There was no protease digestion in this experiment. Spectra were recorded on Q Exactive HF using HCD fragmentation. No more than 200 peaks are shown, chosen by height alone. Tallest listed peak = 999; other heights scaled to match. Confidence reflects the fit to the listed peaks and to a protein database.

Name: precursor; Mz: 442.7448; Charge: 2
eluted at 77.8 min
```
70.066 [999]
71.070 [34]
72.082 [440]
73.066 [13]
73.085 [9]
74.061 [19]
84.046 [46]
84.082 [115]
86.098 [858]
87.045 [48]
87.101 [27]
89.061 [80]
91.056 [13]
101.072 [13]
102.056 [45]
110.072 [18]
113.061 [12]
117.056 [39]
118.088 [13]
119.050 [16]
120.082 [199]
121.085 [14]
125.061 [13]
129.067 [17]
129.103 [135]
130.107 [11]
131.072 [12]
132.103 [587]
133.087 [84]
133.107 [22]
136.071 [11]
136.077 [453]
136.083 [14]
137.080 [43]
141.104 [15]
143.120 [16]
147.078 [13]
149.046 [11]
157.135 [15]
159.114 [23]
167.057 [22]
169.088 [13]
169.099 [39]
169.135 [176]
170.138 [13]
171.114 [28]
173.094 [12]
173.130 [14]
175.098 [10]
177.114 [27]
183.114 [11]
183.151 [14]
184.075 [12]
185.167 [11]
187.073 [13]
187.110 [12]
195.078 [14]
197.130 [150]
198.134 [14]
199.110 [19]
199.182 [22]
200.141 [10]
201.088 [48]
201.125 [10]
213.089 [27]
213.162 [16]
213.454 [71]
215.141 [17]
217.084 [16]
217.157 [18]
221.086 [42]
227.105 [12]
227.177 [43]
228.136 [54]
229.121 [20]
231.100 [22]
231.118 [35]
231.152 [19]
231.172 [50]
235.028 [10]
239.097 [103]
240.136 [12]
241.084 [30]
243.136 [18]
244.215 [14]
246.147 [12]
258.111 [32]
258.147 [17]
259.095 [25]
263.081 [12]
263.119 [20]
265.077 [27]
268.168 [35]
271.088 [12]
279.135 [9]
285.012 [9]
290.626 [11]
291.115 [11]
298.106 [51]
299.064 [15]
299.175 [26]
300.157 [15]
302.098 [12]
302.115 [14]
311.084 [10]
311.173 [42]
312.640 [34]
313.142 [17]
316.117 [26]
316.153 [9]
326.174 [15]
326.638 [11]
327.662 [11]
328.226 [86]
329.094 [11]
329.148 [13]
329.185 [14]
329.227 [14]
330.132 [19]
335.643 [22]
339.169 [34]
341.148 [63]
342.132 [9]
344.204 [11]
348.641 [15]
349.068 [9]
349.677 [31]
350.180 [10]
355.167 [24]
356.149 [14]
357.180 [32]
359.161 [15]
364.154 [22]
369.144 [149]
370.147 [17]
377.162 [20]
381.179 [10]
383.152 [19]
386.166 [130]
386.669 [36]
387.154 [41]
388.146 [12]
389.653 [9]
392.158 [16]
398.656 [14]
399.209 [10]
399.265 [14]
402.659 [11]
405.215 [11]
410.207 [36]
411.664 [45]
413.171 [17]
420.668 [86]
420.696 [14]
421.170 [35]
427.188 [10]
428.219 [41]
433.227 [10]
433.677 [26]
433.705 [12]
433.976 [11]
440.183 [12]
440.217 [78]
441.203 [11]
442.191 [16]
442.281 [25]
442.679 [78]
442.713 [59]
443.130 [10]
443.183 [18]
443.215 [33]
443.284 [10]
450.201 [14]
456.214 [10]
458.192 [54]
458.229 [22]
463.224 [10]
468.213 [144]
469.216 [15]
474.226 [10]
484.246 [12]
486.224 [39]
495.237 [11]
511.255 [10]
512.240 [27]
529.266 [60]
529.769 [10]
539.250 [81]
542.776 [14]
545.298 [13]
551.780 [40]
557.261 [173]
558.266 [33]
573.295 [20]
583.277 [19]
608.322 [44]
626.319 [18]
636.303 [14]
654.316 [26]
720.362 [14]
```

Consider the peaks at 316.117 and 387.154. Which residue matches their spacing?
The separation is 71.037, consistent with alanine (A) at residue mass 71.037.

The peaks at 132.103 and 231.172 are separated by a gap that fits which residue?
For a gap of 99.069, the match is valine (V), with residue mass 99.068.

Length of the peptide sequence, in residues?
The peptide is 9 residues long.

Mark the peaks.
y1 = 132.103, y2 = 231.172, y3 = 328.226, y4 = 399.265, b2 = 259.095, b3 = 316.117, b4 = 387.154, b5 = 486.224, b6 = 557.261, b7 = 654.316, y2-H2O = 213.162, b2-H2O = 241.084, b3-H2O = 298.106, b4-H2O = 369.144, b5-H2O = 468.213, b6-H2O = 539.250, b7-H2O = 636.303, a1 = 102.056, a2 = 231.100, a4 = 359.161, a5 = 458.229, a6 = 529.266, a7 = 626.319, int. GA-CO = 101.072, int. GA = 129.067, int. AP-CO = 141.104, int. AV-CO = 143.120, int. AP = 169.099, int. PV-CO = 169.135, int. AV = 171.114, int. EG = 187.073, int. PV = 197.130, int. GAV = 228.136, int. EGA = 258.111, int. VAP = 268.168, int. GAVA = 299.175, int. EGAV = 357.180, imm(P) = 70.066, imm(V) = 72.082, imm(E-H2O) = 84.046, imm(L/I) = 86.098, imm(P) M+1 = 71.070, imm(V) M+1 = 73.085, imm(L/I) M+1 = 87.101, y1 M+1 = 133.107, int. PV-CO M+1 = 170.138, int. PV M+1 = 198.134, b4-H2O M+1 = 370.147, b5-H2O M+1 = 469.216, b6 M+1 = 558.266

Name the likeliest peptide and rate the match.
EEGAVAPVL [99%]

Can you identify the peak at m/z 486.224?
Peak m/z 486.224 -> b5: the first 5 residues (EEGAV), charge 1+.

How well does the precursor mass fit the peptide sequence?
Using the theoretical m/z of 442.7398, one obtains an error of +11.2 ppm.

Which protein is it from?
Rho family-interacting cell polarization regulator 1 (RIPOR1, Q6ZS17), residues 433 to 441.

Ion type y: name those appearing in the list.
y1, y2, y3 and y4.